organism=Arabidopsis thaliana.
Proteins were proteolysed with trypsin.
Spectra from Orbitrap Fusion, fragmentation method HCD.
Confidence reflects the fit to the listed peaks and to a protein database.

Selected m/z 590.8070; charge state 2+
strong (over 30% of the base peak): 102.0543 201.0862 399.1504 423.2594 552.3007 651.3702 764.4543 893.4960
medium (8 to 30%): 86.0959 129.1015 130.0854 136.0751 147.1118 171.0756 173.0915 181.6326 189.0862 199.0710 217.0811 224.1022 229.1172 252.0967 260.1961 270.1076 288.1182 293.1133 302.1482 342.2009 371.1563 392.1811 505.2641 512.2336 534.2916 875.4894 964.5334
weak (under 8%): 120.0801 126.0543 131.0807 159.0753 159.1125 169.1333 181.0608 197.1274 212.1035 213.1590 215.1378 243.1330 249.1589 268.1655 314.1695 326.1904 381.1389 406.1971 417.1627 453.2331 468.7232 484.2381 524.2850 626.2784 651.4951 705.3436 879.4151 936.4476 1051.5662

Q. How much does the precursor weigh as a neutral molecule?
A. From (m/z − 1.00728) × 2 we get 1179.599 Da.

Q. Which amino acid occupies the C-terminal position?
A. Lysine (K).

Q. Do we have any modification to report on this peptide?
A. Nope.

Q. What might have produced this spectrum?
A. {"ESAEIVEYLK": 0.99}

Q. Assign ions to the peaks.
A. 651.3702 [y5] | 764.4543 [y6] | 552.3007 [y4] | 201.0862 [int. AE] | 423.2594 [y3] | 399.1504 [b4-18] | 893.4960 [y7] | 102.0543 [a1] | 392.1811 [int. VEY] | 964.5334 [y8] | 260.1961 [y2] | 189.0862 [a2] | 147.1118 [y1] | 199.0710 [b2-18] | 875.4894 [y7-18] | 270.1076 [b3-18] | 288.1182 [b3] | 86.0959 [immonium L/I] | 229.1172 [int. VE] | 173.0915 [int. AE-28] | 217.0811 [b2] | 136.0751 [immonium Y] | 512.2336 [b5-18] | 534.2916 [y4-18] | 129.1015 [y1-18] | 130.0854 [y1-17] | 342.2009 [int. EIV] | 505.2641 [int. IVEY] | 293.1133 [int. EY] | 213.1590 [int. IV] | 1051.5662 [y9] | 131.0807 [int. SA-28] | 215.1378 [int. EI-28] | 243.1330 [int. EI] | 406.1971 [int. EYL] | 159.0753 [int. SA] | 417.1627 [b4] | 314.1695 [int. AEI] | 326.1904 [y5^2]

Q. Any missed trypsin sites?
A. The peptide contains none.

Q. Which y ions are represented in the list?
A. y1, y2, y3, y4, y5, y6, y7, y8 and y9.

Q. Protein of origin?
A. GST N-terminal domain-containing protein (Q8LAP7), residues 325 to 334; the same sequence is also encoded elsewhere (other genes: 3).